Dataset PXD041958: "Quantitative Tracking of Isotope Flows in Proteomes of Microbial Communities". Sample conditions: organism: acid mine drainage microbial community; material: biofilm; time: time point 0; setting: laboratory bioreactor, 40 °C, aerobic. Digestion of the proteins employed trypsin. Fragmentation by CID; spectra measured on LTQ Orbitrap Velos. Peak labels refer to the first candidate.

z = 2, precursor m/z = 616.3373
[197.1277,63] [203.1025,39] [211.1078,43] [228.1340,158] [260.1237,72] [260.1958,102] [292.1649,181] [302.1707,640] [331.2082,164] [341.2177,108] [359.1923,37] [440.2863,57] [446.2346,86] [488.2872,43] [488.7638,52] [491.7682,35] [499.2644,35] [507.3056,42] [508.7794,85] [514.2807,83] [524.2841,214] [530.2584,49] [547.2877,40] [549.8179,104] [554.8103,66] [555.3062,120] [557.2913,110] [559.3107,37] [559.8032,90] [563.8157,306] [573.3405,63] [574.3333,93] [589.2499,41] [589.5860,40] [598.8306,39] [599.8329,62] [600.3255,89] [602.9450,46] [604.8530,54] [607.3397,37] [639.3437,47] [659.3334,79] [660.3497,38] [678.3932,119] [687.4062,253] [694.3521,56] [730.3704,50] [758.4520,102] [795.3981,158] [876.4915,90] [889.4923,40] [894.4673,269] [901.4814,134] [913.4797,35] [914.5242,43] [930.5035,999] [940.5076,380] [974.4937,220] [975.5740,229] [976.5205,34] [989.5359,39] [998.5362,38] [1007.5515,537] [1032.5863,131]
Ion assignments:
m/z 930.5035: b9
m/z 302.1707: y3
m/z 940.5076: y10
m/z 563.8157: b11²⁺
m/z 292.1649: b2
m/z 555.3062: b11-NH3²⁺
m/z 514.2807: b10²⁺
m/z 659.3334: y7
m/z 554.8103: b11-H2O²⁺
m/z 573.3405: b5
m/z 730.3704: y8
m/z 913.4797: b9-NH3
Best match: YKPLASNGVPVS, 99%
Molecular formula: C56H90N14O17; Matched intensity: 38%; Cleavages seen: 6 of 11; Observed mass: 1230.660 Da; Order not fixed by the main ion series: Y1-K2, P3-L4, S6-V9